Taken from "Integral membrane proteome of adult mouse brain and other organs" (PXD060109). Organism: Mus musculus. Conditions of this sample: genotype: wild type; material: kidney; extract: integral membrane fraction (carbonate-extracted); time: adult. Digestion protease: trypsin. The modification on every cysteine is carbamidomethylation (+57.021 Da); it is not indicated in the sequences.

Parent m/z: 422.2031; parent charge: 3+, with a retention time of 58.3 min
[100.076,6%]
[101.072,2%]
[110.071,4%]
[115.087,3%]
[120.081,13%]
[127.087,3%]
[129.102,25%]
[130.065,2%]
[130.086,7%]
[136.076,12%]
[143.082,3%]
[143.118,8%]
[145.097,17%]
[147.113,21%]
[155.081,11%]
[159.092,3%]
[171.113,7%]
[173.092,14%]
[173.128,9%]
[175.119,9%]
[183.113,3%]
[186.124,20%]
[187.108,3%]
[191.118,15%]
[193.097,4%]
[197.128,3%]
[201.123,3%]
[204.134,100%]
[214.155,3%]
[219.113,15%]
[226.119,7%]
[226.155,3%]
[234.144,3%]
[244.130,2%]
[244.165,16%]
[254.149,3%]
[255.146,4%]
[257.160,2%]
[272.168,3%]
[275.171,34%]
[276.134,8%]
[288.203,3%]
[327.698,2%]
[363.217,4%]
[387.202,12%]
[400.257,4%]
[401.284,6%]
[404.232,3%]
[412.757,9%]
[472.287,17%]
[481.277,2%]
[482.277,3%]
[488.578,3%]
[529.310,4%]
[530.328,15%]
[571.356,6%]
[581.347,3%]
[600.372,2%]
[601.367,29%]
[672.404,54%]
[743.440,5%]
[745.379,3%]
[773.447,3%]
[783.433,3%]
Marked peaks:
ion	m/z
y1-H2O	129.102
y1	147.113
immonium Y	136.076
y1-NH3	130.086
immonium H	110.071
y2	234.144
immonium W	159.092
Call: TTHLWNDYSK
Confidence: 60%